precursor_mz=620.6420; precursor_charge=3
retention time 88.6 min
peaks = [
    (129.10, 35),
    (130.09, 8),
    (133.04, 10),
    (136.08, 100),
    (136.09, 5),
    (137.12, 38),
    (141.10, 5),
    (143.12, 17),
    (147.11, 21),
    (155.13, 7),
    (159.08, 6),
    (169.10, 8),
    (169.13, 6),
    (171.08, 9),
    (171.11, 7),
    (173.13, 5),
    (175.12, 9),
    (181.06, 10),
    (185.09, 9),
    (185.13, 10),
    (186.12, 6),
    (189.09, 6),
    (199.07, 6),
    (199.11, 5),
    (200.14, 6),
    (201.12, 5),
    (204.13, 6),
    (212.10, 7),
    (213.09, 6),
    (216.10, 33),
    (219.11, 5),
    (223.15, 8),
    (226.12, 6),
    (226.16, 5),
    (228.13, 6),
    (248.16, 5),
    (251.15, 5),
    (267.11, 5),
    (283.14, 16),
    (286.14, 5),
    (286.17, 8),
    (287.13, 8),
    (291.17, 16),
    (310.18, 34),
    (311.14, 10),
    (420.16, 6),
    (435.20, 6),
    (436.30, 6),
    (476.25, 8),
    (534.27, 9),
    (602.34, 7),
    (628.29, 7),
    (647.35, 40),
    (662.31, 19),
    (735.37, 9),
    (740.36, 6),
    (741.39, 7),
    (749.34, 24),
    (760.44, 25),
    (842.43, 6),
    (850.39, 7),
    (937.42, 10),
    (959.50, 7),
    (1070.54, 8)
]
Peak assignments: y1 +K at 147.11, y2 +G at 204.13, y3 +S at 291.17, y5 +NA at 476.25, y7 +GE at 662.31, y8 +S at 749.34, y9 +T at 850.39, y10 +S at 937.42, b6 at 647.35, b7 +L at 760.44, y1-H2O at 129.10, y1-NH3 at 130.09, y2-H2O at 186.12, internal-ASG at 216.10, internal-PAHQ(deam) at 435.20, internal-PAHQ(deam)V at 534.27, immonium Y at 136.08
Top candidate: IPAHQ(deam)VLYSTSGENASGK
Assignment confidence: 99%
Calculated monoisotopic mass: 1858.9061 Da; Source protein: Myoferlin (MYOF, Q9NZM1); Protein positions: 791-808; Taxon: Homo sapiens; Order not fixed by the main ion series: I1-V6, G12-E13, N14-A15

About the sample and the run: Organism(s): Homo sapiens. The sample: material: eutopic endometrial stromal cells; clinical group: control (no endometriosis); method: SILAC spike-in standard, Q Exactive LC-MS/MS. Digestion: trypsin. Fragmentation method: HCD.